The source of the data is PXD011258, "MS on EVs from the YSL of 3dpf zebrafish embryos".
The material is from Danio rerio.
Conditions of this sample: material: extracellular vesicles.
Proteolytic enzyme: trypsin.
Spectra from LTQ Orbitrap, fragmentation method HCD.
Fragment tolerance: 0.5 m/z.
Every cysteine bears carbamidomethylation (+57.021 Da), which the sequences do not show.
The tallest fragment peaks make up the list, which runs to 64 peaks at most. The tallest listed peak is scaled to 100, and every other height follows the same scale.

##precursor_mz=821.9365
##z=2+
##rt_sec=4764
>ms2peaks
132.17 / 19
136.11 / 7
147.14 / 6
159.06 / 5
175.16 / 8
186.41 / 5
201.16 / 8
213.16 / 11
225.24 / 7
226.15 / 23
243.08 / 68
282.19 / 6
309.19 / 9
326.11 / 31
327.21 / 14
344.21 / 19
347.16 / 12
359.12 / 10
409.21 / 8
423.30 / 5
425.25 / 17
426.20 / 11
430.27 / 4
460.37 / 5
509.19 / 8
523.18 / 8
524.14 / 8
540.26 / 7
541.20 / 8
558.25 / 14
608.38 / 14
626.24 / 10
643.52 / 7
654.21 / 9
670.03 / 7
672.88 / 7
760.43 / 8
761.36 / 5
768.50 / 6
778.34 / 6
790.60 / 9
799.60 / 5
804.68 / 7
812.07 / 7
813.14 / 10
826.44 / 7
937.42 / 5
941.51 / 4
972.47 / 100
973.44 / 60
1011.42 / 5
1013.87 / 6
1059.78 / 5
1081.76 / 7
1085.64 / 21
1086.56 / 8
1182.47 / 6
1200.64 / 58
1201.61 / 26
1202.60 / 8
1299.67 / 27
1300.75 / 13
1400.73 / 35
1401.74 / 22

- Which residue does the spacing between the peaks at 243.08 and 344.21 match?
  Gap: 101.13 | Match: threonine (T) | Residue mass: 101.05

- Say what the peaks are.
  - 972.47: y9
- 243.08: b2
- 973.44: y9 M+1
- 1200.64: y11
- 1400.73: y13
- 326.11: b3-H2O
- 1299.67: y12
- 1201.61: y11 M+1
- 226.15: b2-NH3
- 1401.74: y13 M+1
- 1085.64: y10
- 344.21: b3
- 425.25: b4-H2O
- 558.25: b5
- 1300.75: y12 M+1
- 347.16: y3
- 813.14: parent-H2O²⁺
- 654.21: b6-NH3
- 760.43: y7
- 1086.56: y10 M+1
- 541.20: b5-NH3
- 540.26: b5-H2O
- 147.14: y1
- 768.50: b7

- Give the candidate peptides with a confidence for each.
  NQTVDIPDNVTVSLK
Estimated confidence: high, 99%
Other contenders: none

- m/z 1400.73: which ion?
  That peak, m/z 1400.73, is y13: the last 13 residues (TVDIPDNVTVSLK), charge 1+.

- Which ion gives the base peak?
  The peak at m/z 972.47 is assigned to y9, which represents the last 9 residues (PDNVTVSLK), charge 1+.